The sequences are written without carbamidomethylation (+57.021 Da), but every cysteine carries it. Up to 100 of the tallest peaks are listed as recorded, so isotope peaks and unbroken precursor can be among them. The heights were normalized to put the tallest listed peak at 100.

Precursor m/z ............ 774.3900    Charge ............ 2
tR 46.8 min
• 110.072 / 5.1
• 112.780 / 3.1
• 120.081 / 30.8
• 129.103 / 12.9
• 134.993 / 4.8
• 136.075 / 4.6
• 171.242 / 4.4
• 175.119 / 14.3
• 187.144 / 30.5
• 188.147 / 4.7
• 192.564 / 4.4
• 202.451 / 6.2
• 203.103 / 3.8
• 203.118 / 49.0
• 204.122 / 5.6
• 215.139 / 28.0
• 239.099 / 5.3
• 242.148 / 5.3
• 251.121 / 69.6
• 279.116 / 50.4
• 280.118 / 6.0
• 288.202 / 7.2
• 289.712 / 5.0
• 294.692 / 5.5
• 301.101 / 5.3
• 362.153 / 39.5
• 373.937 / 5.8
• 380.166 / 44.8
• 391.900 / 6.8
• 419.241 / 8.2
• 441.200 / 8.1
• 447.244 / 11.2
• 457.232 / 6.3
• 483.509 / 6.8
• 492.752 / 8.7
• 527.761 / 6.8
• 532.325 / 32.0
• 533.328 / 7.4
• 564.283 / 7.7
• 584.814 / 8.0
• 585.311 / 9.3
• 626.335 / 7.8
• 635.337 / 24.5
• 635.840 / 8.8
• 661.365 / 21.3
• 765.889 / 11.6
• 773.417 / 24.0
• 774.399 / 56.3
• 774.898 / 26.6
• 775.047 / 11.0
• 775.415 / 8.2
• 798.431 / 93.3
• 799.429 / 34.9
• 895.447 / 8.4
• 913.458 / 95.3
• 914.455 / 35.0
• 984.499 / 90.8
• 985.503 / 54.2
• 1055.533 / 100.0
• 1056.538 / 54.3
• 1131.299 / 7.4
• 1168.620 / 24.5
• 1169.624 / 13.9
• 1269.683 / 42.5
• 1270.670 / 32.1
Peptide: FMTLAAN(deam)HELMLR 99%
Intensity explained: 77%
Source protein: Coiled-coil domain-containing protein 89 (CCDC89, Q8N998)
Taxon: Homo sapiens
Stretches of unproven order: F1-M2
Fragment assignments:
- 1055.53: y9
- 913.46: y7
- 798.43: y6
- 984.50: y8
- 251.12: a2
- 1056.54: y9 isotope
- 985.50: y8 isotope
- 279.12: b2
- 380.17: b3
- 1269.68: y11
- 362.15: b3-H2O
- 914.46: y7 isotope
- 799.43: y6 isotope
- 532.33: y4
- 120.08: imm. F
- 187.14: internal TL-CO
- 215.14: internal TL
- 635.34: y11 2+
- 1168.62: y10
- 661.37: y5
- 175.12: y1
- 1169.62: y10 isotope
- 765.89: precursor-NH3 2+
- 585.31: y10 2+ isotope
- 635.84: y11 2+ isotope
- 492.75: y8 2+
- 895.45: y7-H2O
- 419.24: y3
- 584.81: y10 2+
- 626.34: y11-H2O 2+
- 564.28: b5
- 533.33: y4 isotope
- 288.20: y2
- 457.23: y7 2+
- 280.12: b2 isotope
- 110.07: imm. H
- 188.15: internal TL-CO isotope

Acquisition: Species: Homo sapiens. Peptides were generated by digestion with trypsin. The fragments were produced by HCD.